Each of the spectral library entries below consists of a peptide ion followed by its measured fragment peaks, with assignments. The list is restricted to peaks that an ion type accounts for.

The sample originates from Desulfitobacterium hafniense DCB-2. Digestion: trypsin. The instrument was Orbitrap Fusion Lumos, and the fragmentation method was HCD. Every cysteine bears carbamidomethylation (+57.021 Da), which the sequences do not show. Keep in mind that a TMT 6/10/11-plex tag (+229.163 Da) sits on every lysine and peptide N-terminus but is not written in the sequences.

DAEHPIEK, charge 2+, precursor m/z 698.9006
110.072 95 = imm(H)
183.150 61 = int(PI-28)
211.146 36 = int(PI)
230.172 346 = tag ion
235.121 54 = int(HP)
249.100 18 = int(EH-18)
267.111 29 = int(EH)
338.148 37 = int(AEH)
340.189 32 = int(PIE)
341.674 21 = b4^2
345.200 291 = b1
376.279 239 = y1
388.243 142 = a2
416.238 226 = b2
417.759 29 = y5-18^2
426.765 21 = y5^2
477.249 29 = int(EHPI)
487.312 30 = y2-18
505.323 252 = y2
517.287 294 = a3
545.282 827 = b3
618.408 129 = y3
654.347 380 = a4
664.331 29 = b4-18
682.341 491 = b4
689.897 32 = precursor-18^2
715.461 999 = y4
779.395 60 = b5
834.510 76 = y5-18
852.521 83 = y5
864.485 50 = a6
892.480 60 = b6
963.554 19 = y6-18
981.565 27 = y6
993.528 23 = a7
1021.524 70 = b7
1052.603 70 = y7
Confidence: 99%

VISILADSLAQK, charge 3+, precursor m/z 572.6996
185.130 153 = int(LA)
230.172 358 = tag ion
288.192 131 = y3^2
301.246 150 = a1
329.241 167 = b1
376.280 649 = y1
442.327 260 = b2
487.314 187 = y2-17
504.339 571 = y2
529.361 555 = b3
575.377 771 = y3
624.434 264 = b4-18
642.445 999 = b4
755.531 580 = b5
941.594 231 = b7
Confidence: 99%

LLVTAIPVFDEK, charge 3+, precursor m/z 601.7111
102.056 101 = imm(E)
120.082 174 = imm(F)
169.135 836 = int(PV-28)
197.130 458 = int(PV)
211.146 74 = int(IP)
230.172 604 = tag ion
343.257 280 = b1
376.279 431 = y1
428.348 74 = a2
456.342 495 = b2
482.277 69 = y6^2
487.311 83 = y2-18
505.323 567 = y2
527.417 56 = a3
555.412 442 = b3
620.350 433 = y3
638.449 458 = b4-18
656.461 725 = b4
699.502 110 = a5
709.487 281 = b5-18
727.498 999 = b5
767.420 889 = y4
840.583 346 = b6
866.488 159 = y5
963.542 390 = y6
Confidence: 99%

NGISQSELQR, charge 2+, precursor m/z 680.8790
112.088 90 = imm(R-17)
158.094 121 = y1-17
175.120 894 = y1
216.100 122 = int(SQ)
217.084 83 = int(SE)
230.172 999 = tag ion
242.152 102 = int(LQ)
286.153 332 = y2-17
303.180 101 = y2
316.221 189 = a1
344.216 296 = b1
373.242 85 = a2
399.238 107 = y3-17
401.238 429 = b2
416.265 409 = y3
486.328 308 = a3
514.324 421 = b3
601.355 291 = b4
632.341 138 = y5
671.873 143 = precursor-18^2
672.364 314 = precursor-17^2
701.421 95 = a5
711.407 83 = b5-18
729.416 399 = b5
798.438 106 = b6-18
816.447 308 = b6
847.433 290 = y7
917.496 382 = a7
928.467 135 = b7-17
945.490 828 = b7
960.512 86 = y8
1017.539 512 = y9
1030.583 123 = a8
1058.574 270 = b8
Confidence: 99%